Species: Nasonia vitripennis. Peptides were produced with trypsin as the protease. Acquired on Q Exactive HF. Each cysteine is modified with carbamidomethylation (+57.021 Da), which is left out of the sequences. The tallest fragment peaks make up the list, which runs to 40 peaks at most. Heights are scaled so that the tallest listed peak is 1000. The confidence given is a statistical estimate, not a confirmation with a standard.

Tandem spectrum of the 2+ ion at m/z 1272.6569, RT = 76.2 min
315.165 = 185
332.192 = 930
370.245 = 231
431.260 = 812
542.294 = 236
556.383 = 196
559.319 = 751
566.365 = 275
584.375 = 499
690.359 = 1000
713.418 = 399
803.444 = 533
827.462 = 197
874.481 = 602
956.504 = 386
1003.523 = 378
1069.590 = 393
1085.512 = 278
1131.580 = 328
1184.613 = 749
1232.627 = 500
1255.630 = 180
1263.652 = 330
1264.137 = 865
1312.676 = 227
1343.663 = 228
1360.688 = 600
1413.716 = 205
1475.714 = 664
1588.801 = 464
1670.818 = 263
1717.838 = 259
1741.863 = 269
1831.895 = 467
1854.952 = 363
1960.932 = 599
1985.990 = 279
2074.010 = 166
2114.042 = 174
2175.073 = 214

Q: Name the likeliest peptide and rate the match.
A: {"KIQTIENELDQTQEALMQVNAK": "99%"}

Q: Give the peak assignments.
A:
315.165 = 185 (y3-NH3)
332.192 = 930 (y3)
370.245 = 231 (b3)
431.260 = 812 (y4)
542.294 = 236 (y5-NH3)
556.383 = 196 (a5)
559.319 = 751 (y5)
566.365 = 275 (b5-H2O)
584.375 = 499 (b5)
690.359 = 1000 (y6)
713.418 = 399 (b6)
803.444 = 533 (y7)
827.462 = 197 (b7)
874.481 = 602 (y8)
956.504 = 386 (b8)
1003.523 = 378 (y9)
1069.590 = 393 (b9)
1085.512 = 278 (unassigned)
1131.580 = 328 (y10)
1184.613 = 749 (b10)
1232.627 = 500 (y11)
1255.630 = 180 (unassigned)
1263.652 = 330 (prec-H2O²⁺)
1264.137 = 865 (prec-NH3²⁺)
1312.676 = 227 (b11)
1343.663 = 228 (y12-NH3)
1360.688 = 600 (y12)
1413.716 = 205 (b12)
1475.714 = 664 (y13)
1588.801 = 464 (y14)
1670.818 = 263 (b14)
1717.838 = 259 (y15)
1741.863 = 269 (b15)
1831.895 = 467 (y16)
1854.952 = 363 (b16)
1960.932 = 599 (y17)
1985.990 = 279 (b17)
2074.010 = 166 (y18)
2114.042 = 174 (b18)
2175.073 = 214 (y19)